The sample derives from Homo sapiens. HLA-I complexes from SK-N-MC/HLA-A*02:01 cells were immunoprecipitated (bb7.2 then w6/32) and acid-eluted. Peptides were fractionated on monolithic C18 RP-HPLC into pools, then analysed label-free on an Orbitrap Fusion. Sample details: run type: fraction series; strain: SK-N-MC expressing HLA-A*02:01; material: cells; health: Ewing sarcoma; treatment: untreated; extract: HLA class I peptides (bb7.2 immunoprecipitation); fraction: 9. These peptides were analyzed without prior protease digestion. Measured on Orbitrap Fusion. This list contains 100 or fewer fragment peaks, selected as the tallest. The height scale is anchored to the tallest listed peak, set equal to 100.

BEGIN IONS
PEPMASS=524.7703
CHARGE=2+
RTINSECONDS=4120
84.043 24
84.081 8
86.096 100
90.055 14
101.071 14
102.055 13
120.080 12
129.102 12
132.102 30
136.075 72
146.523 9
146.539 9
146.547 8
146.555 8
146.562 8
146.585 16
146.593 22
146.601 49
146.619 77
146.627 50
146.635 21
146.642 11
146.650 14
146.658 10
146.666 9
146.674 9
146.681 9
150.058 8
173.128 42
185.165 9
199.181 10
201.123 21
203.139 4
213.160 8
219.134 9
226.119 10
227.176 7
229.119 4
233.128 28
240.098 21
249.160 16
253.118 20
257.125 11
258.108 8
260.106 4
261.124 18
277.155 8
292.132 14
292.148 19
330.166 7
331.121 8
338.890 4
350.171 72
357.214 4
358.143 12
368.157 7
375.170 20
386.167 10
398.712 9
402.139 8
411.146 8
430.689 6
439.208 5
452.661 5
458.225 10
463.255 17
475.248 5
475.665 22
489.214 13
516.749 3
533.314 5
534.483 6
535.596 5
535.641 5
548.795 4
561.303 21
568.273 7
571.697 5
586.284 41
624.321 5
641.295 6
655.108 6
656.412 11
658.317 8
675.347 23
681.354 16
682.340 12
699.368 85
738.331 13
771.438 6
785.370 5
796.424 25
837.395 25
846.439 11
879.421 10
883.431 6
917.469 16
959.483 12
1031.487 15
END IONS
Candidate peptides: {"SLEQQLPYA": "very high"}
Elemental formula: C47H73N11O16
Error: +2.3 ppm
Matched intensity: 40%
Bond coverage: 7 of 8
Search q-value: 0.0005
From protein: CREB-regulated transcription coactivator 1 (CRTC1, Q6UUV9)
Position in protein: 345-353
Neutral mass: 1047.526 Da
Stretches of unproven order: S1-L2
Peak identities:
- 84.043: imm E-18
- 86.096: imm L/I
- 90.055: y1
- 101.071: imm Q
- 102.055: imm E
- 136.075: imm Y
- 173.128: a2
- 201.123: b2
- 253.118: y2
- 330.166: b3
- 350.171: y3
- 368.157: internal-EQQ-18
- 386.167: internal-EQQ
- 458.225: b4
- 463.255: y4
- 568.273: b5-18
- 586.284: b5
- 681.354: b6-18
- 682.340: b6-17
- 699.368: b6
- 796.424: b7
- 959.483: b8
Probably mixed in: YLGNINPQM, 2+, precursor 525.26. Ions: y1 150.058, b2 277.155, y3 375.170, y4 489.214, b5 561.303, b6 675.347